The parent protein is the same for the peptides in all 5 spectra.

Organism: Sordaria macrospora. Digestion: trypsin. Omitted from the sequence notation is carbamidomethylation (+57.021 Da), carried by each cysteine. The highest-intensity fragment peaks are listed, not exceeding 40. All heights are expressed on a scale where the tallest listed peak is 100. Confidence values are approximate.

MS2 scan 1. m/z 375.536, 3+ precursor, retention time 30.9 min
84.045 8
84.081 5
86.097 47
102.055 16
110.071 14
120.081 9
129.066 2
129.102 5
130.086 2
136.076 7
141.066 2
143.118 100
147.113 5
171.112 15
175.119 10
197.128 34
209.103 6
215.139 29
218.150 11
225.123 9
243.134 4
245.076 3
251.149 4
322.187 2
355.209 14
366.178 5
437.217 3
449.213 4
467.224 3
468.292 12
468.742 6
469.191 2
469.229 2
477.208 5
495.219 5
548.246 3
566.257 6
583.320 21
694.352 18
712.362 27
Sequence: GIELEDLHAK
P(correct): 99%
Interpreted peaks:
84.045 8 E-H2O immonium
84.081 5 K-NH3 immonium
86.097 47 L/I immonium
102.055 16 E immonium
110.071 14 H immonium
120.081 9 ?
129.066 2 ?
129.102 5 y1-H2O
130.086 2 y1-NH3
136.076 7 ?
141.066 2 ?
143.118 100 a2
147.113 5 y1
171.112 15 b2
175.119 10 ?
197.128 34 ?
209.103 6 HA internal
215.139 29 IE-CO internal
218.150 11 y2
225.123 9 IE-H2O internal
243.134 4 IE internal
245.076 3 ED internal
251.149 4 LH internal
322.187 2 LHA internal
355.209 14 y3
366.178 5 DLH internal
437.217 3 DLHA internal
449.213 4 ?
467.224 3 ?
468.292 12 y4
468.742 6 y8-H2O²⁺
469.191 2 ?
469.229 2 y8-NH3²⁺
477.208 5 ?
495.219 5 EDLH internal
548.246 3 ?
566.257 6 ?
583.320 21 y5
694.352 18 y6-H2O
712.362 27 y6

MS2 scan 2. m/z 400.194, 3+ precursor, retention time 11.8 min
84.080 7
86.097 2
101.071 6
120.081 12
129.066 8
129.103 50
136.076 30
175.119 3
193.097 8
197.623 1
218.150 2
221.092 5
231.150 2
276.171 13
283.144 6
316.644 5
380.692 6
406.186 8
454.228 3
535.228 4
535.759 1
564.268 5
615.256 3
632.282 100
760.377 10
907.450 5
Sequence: AGYFKPEACR
P(correct): 99%
Interpreted peaks:
84.080 7 K-NH3 immonium
86.097 2 ?
101.071 6 a2
120.081 12 F immonium
129.066 8 b2
129.103 50 ?
136.076 30 Y immonium
175.119 3 y1
193.097 8 GY-CO internal
197.623 1 ?
218.150 2 ?
221.092 5 GY internal
231.150 2 ?
276.171 13 FK internal
283.144 6 ?
316.644 5 y5²⁺
380.692 6 y6²⁺
406.186 8 y3
454.228 3 y7²⁺
535.228 4 y4
535.759 1 y8²⁺
564.268 5 y9²⁺
615.256 3 y5-NH3
632.282 100 y5
760.377 10 y6
907.450 5 y7

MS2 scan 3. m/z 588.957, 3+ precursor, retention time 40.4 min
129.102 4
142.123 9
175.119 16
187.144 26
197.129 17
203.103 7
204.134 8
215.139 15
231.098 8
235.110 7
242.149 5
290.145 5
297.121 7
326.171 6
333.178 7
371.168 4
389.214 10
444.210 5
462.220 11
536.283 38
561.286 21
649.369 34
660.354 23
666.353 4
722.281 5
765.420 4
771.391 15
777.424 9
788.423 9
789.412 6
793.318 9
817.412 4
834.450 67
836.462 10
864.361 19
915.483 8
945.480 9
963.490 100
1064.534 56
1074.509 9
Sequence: MKEM(ox)GEAALQVVEEGK
P(correct): 85%
Competing matches: M(ox)KEMGEAALQVVEEGK, probability 15%
The fragments leave the site open.
Interpreted peaks (first sequence):
129.102 4 y1-H2O
142.123 9 ?
175.119 16 ?
187.144 26 ?
197.129 17 ?
203.103 7 ?
204.134 8 y2
215.139 15 ?
231.098 8 ?
235.110 7 ?
242.149 5 ?
290.145 5 ?
297.121 7 b5²⁺
326.171 6 ?
333.178 7 y3
371.168 4 b3-H2O
389.214 10 ?
444.210 5 y4-H2O
462.220 11 y4
536.283 38 ?
561.286 21 y5
649.369 34 ?
660.354 23 y6
666.353 4 ?
722.281 5 b6
765.420 4 ?
771.391 15 y7-NH3
777.424 9 ?
788.423 9 y7
789.412 6 ?
793.318 9 b7
817.412 4 y15²⁺
834.450 67 ?
836.462 10 ?
864.361 19 b8
915.483 8 ?
945.480 9 ?
963.490 100 ?
1064.534 56 ?
1074.509 9 ?

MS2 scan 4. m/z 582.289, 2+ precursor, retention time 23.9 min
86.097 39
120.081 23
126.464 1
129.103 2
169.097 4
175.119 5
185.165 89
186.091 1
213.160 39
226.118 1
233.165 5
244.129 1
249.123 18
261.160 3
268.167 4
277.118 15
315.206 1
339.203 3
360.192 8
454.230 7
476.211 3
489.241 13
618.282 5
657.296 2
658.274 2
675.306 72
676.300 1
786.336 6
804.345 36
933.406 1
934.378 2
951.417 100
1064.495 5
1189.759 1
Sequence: VIFEGEEGQR
P(correct): 99%
Interpreted peaks:
86.097 39 L/I immonium
120.081 23 F immonium
126.464 1 ?
129.103 2 ?
169.097 4 ?
175.119 5 y1
185.165 89 a2
186.091 1 ?
213.160 39 b2
226.118 1 ?
233.165 5 IF-CO internal
244.129 1 ?
249.123 18 FE-CO internal
261.160 3 IF internal
268.167 4 ?
277.118 15 FE internal
315.206 1 ?
339.203 3 ?
360.192 8 ?
454.230 7 ?
476.211 3 y8²⁺
489.241 13 y4
618.282 5 y5
657.296 2 y6-H2O
658.274 2 y6-NH3
675.306 72 y6
676.300 1 ?
786.336 6 y7-H2O
804.345 36 y7
933.406 1 y8-H2O
934.378 2 y8-NH3
951.417 100 y8
1064.495 5 y9
1189.759 1 ?

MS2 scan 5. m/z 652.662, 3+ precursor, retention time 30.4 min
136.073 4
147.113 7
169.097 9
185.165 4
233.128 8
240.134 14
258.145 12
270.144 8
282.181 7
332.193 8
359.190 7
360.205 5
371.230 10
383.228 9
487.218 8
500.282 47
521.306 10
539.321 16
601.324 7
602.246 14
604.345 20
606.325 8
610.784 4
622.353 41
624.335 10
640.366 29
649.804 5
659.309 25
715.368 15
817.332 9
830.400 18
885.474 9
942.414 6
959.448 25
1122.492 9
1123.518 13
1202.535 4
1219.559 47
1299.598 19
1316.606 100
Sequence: EKTPALPPYEDNTPAGQK
P(correct): 99%
Interpreted peaks:
136.073 4 Y immonium
147.113 7 y1
169.097 9 PA internal
185.165 4 ?
233.128 8 ?
240.134 14 b2-H2O
258.145 12 b2
270.144 8 TPA internal
282.181 7 PAL internal
332.193 8 y3
359.190 7 b3
360.205 5 b7-H2O²⁺
371.230 10 ?
383.228 9 TPAL internal
487.218 8 PPYE internal
500.282 47 y5
521.306 10 ?
539.321 16 ?
601.324 7 y6
602.246 14 PPYED internal
604.345 20 ?
606.325 8 ?
610.784 4 ?
622.353 41 b6-H2O
624.335 10 ?
640.366 29 b6
649.804 5 y12-H2O²⁺
659.309 25 ?
715.368 15 y7
817.332 9 ?
830.400 18 y8
885.474 9 ?
942.414 6 y9-NH3
959.448 25 y9
1122.492 9 y10
1123.518 13 ?
1202.535 4 y11-NH3
1219.559 47 y11
1299.598 19 y12-NH3
1316.606 100 y12

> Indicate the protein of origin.
Valine--tRNA ligase, mitochondrial (SMACR_05409, A0A8S8ZMW2).

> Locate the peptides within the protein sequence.
EKTPALPPYEDNTPAGQK (102-119), AGYFKPEACR (149-158), MKEMGEAALQVVEEGK (508-523), VIFEGEEGQR (562-571), GIELEDLHAK (702-711).

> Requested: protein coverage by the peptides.
They cover 64 of 1086 residues (6%).